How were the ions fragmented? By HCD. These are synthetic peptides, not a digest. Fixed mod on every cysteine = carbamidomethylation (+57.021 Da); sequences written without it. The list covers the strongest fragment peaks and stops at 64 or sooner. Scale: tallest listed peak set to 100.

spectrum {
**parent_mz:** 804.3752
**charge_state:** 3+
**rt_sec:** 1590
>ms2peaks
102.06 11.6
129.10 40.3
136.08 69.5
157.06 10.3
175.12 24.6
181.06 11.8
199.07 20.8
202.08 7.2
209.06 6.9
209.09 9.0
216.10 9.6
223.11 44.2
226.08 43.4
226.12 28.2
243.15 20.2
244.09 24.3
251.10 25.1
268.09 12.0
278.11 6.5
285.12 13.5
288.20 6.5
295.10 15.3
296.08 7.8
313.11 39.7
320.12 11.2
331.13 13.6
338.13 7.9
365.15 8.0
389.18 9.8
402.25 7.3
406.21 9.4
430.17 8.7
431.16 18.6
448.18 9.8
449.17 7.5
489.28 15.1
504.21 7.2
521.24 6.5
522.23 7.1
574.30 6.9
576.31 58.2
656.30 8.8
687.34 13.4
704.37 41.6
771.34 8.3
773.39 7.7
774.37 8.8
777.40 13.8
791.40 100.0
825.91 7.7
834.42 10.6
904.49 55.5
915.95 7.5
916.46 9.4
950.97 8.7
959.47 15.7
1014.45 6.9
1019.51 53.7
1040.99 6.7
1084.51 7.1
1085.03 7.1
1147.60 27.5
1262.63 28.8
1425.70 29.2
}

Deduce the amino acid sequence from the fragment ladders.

Precursor m/z = 804.3752, charge = 3+, neutral mass = 2410.104 Da.

y fragments, read from the C-terminus, starting with one water and one proton (19.018):
y1 175.12: +156.10 = R
y2 288.20: +113.08 = L/I
y3 402.25: +114.05 = N
y4 489.28: +87.03 = S
y5 576.31: +87.03 = S
y6 704.37: +128.06 = Q
y7 791.40: +87.03 = S
y8 904.49: +113.09 = L/I
y9 1019.51: +115.02 = D
y10 1147.60: +128.09 = K
y11 1262.63: +115.03 = D
y12 1425.70: +163.07 = Y
Between the last y ion and the whole peptide (MH+): 985.41 = a stretch of undetermined residues

The b ladder begins at 1.007 (a proton) and is read from the N-terminus:
b2 244.09: +243.08 = maybe D + Q, or E + N, or G + W; order not shown
b3 331.13: +87.04 = S

Joining the ladders at b 331.13 and y 1425.70: 655.29 = a stretch of undetermined residues

These singly charged ions give only part of the sequence: [gap 243.08]S[gap 655.29]YDKDLSQSSNLR. Read L as L or I.

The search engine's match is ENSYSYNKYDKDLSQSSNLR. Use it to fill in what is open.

- EN: calculated 243.086, observed 243.08
- YSYNK: calculated 655.297, observed 655.29
Whole peptide: calculated 2410.104 Da, measured 2410.104.

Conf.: 99%
What each peak is: 102.06 (a1) | 136.08 (immonium Y) | 175.12 (y1) | 202.08 (internal NS) | 216.10 (a2) | 223.11 (internal SY-CO) | 226.08 (b2-H2O) | 243.15 (internal NK) | 244.09 (b2) | 251.10 (internal SY) | 278.11 (internal YN) | 288.20 (y2) | 313.11 (b3-H2O) | 320.12 (internal SYS-H2O) | 331.13 (b3) | 338.13 (internal SYS) | 365.15 (internal NSY) | 402.25 (y3) | 406.21 (internal YNK) | 489.28 (y4) | 521.24 (internal NKYD) | 574.30 (y10^2+) | 576.31 (y5) | 687.34 (y6-NH3) | 704.37 (y6) | 773.39 (y7-H2O) | 774.37 (y7-NH3) | 777.40 (y13^2+) | 791.40 (y7) | 825.91 (y14-NH3^2+) | 834.42 (y14^2+) | 904.49 (y8) | 915.95 (y15^2+) | 916.46 (y15^2+ isotope) | 959.47 (y16^2+) | 1019.51 (y9) | 1040.99 (y17^2+) | 1084.51 (y18^2+) | 1147.60 (y10) | 1262.63 (y11) | 1425.70 (y12)